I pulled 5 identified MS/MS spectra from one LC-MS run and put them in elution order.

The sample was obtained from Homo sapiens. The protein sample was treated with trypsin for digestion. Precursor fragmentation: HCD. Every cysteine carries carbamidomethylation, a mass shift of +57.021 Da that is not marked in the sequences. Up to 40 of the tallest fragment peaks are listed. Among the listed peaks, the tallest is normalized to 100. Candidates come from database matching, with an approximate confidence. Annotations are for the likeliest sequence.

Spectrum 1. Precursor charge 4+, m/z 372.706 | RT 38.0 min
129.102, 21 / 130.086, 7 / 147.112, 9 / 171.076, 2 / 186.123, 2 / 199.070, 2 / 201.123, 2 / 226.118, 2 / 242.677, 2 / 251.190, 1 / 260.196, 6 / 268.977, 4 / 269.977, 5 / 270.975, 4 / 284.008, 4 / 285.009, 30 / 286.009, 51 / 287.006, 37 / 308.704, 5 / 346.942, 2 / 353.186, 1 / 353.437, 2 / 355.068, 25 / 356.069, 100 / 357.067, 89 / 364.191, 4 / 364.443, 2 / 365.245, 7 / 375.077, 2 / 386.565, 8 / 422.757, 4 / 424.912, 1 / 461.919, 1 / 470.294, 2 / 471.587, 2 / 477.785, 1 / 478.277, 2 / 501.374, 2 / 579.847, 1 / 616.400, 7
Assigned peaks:
147.11	y1 +K
260.20	y2 +I
501.37	y4 +KL
251.19	y4^2
616.40	y5 +D
308.70	y5^2
365.25	y6^2 +L
422.76	y7^2 +D
386.57	y10^3 +GKQ
424.91	y11^3 +D
129.10	y1-18
130.09	y1-17
242.68	y4-17^2
477.79	y8-18^2
478.28	y8-17^2
199.07	b2-17
Candidates, best first:
#1 NTDGKQDLDKLIK (90%)
Formula: C63H110N18O23 | Source protein: Sciellin (SCEL, O95171) | Precursor neutral mass: 1486.795 Da

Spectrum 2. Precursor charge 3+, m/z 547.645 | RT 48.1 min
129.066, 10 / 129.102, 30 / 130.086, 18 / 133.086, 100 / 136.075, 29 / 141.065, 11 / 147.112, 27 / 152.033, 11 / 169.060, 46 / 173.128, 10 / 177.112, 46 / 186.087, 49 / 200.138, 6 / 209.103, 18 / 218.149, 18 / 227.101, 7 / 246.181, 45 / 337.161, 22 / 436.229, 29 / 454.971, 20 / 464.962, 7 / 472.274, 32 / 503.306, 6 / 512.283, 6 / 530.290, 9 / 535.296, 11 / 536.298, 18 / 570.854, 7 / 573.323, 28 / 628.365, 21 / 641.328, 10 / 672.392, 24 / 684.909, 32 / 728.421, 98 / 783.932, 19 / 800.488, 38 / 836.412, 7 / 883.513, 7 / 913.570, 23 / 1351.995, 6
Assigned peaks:
147.11	y1 +K
246.18	y2 +V
472.27	y4 +PE
573.32	y5 +T
672.39	y6 +V
800.49	y7 +K
913.57	y8 +I
570.85	y10^2 +NL
628.37	y11^2 +D
684.91	y12^2 +L
728.42	y13^2 +S
186.09	b2 +GQ
129.10	y1-18
130.09	y1-17
783.93	y14-17^2
169.06	b2-17
227.10	internal PE
Candidates, best first:
#1 GQSLDNLIKVTPEVK (99%)
Formula: C72H125N19O24 | Source protein: Sciellin (SCEL, O95171) | Precursor neutral mass: 1639.913 Da

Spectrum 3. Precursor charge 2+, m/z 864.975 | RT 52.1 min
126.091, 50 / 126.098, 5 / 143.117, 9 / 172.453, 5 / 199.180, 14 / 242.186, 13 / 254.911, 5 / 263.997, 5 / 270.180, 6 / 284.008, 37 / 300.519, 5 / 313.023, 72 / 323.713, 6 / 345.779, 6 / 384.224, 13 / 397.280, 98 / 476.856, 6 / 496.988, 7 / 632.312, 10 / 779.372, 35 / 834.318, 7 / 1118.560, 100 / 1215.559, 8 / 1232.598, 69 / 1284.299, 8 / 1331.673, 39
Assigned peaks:
632.31	y5
779.37	y6 +F
1118.56	y9 +PEI
1232.60	y10 +N
1331.67	y11 +V
270.18	b2 +[+43.0058]-LI
1215.56	y10-17
242.19	a2
Candidates, best first:
#1 [+43.0058]-LIKVNPEIFTNNQR (90%)
Formula: C76H125N23O23 | Source protein: Sciellin (SCEL, O95171) | Precursor neutral mass: 1727.935 Da

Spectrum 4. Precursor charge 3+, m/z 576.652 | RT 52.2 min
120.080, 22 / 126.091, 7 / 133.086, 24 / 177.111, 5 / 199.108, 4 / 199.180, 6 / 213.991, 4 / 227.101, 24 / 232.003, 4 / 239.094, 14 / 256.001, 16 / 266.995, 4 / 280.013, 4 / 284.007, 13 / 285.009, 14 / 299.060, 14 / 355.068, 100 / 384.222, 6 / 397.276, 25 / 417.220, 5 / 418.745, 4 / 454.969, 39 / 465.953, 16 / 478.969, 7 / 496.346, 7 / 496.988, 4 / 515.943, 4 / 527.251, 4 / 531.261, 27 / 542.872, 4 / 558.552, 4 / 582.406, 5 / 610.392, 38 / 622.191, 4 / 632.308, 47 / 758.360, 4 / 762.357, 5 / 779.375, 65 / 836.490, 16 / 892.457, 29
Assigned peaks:
417.22	y3 +NQR
531.26	y4 +N
632.31	y5 +T
779.38	y6 +F
892.46	y7 +I
397.28	b3 +[+42.0106]-LIK
496.35	b4 +V
610.39	b5 +N
836.49	b7 +PE
418.75	b7^2
762.36	y6-17
199.11	internal PE-28
227.10	internal PE
120.08	immonium F
Candidates, best first:
#1 [+42.0106]-LIKVNPEIFTNNQR (99%)
Formula: C77H126N22O23 | Source protein: Sciellin (SCEL, O95171) | Precursor neutral mass: 1726.934 Da

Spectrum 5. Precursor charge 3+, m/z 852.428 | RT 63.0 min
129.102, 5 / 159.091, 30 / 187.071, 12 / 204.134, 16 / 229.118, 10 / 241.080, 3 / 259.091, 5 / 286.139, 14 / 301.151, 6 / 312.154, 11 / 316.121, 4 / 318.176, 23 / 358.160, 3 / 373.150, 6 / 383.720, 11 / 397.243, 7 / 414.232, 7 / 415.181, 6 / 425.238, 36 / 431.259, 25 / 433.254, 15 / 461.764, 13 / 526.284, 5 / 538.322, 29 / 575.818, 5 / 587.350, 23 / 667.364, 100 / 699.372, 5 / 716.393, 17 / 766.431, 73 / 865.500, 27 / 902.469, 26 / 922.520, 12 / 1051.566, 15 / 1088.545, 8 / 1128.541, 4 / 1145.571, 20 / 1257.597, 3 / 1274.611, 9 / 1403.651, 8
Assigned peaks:
204.13	y2 +GK
318.18	y3 +N
431.26	y4 +L
587.35	y6 +GV
716.39	y7 +E
902.47	y8 +W
1088.55	y9 +W
1145.57	y10 +G
1274.61	y11 +E
1403.65	y12 +E
129.10	y1-18
301.15	y3-17
414.23	y4-17
1128.54	y10-17
1257.60	y11-17
286.14	a3
358.16	internal EVE
373.15	internal EGW
415.18	internal GEVE
159.09	immonium W
Candidates, best first:
#1 [+42.0106]-VGDIIEVVGEVEEGWWEGVLNGK (90%)
Formula: C116H175N27O38 | Source protein: SH3 domain-containing kinase-binding protein 1 (SH3KBP1, Q96B97) | Precursor neutral mass: 2554.262 Da